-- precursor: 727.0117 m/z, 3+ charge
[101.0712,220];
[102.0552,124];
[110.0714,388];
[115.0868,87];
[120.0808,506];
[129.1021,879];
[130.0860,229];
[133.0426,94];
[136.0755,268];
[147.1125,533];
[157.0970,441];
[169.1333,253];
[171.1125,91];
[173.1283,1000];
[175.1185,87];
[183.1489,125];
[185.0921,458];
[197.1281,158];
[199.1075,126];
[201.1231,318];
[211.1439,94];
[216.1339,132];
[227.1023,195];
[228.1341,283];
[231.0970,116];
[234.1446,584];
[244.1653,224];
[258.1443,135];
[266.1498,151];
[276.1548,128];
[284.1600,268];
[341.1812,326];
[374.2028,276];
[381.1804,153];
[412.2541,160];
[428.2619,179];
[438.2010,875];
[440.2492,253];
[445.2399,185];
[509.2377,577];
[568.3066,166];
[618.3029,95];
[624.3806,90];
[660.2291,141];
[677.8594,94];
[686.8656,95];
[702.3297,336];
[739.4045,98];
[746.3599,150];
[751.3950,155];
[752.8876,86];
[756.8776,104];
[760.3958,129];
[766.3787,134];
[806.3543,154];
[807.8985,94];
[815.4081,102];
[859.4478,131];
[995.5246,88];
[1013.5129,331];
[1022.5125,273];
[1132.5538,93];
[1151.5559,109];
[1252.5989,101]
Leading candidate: SPVGVQPILNEHTFC(+47.98)AGM(+15.99)SK
Conf.: 0.90
Competing matches: none
Modifications: trioxidation on C15 and oxidation on M18
Elemental formula: C92H147N25O32S2
Precursor mass error: +2.2 ppm
From protein: Haptoglobin (HP, P00738)
Protein positions: 326-345
Observed mass: 2178.013 Da
What each peak is: 101.0712 (imm(Q)); 102.0552 (imm(E)); 110.0714 (imm(H)); 120.0808 (imm(F)); 129.1021 (y1-H2O); 130.0860 (y1-NH3); 147.1125 (y1); 157.0970 (a2); 169.1333 (internal PV-CO); 183.1489 (internal PI-CO); 185.0921 (b2); 197.1281 (internal PV); 211.1439 (internal PI); 216.1339 (y2-H2O); 228.1341 (internal VQ); 234.1446 (y2); 266.1498 (b3-H2O); 284.1600 (b3); 341.1812 (b4); 374.2028 (y4-CH4SO); 381.1804 (y3); 412.2541 (a5); 438.2010 (y4); 440.2492 (b5); 445.2399 (y5-CH4SO); 509.2377 (y5); 568.3066 (b6); 660.2291 (y6); 677.8594 (b13-H2O^2); 686.8656 (b13^2); 751.3950 (b14-H2O^2); 760.3958 (b14^2); 806.3543 (y14^2)

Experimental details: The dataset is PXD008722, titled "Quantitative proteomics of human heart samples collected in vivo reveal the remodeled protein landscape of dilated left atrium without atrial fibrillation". Organism of origin: Homo sapiens. Conditions of this sample: material: right atrium biopsy; clinical group: mitral valve regurgitation; fraction: 4. Protease used: trypsin. Recorded with HCD fragmentation (instrument: Q Exactive).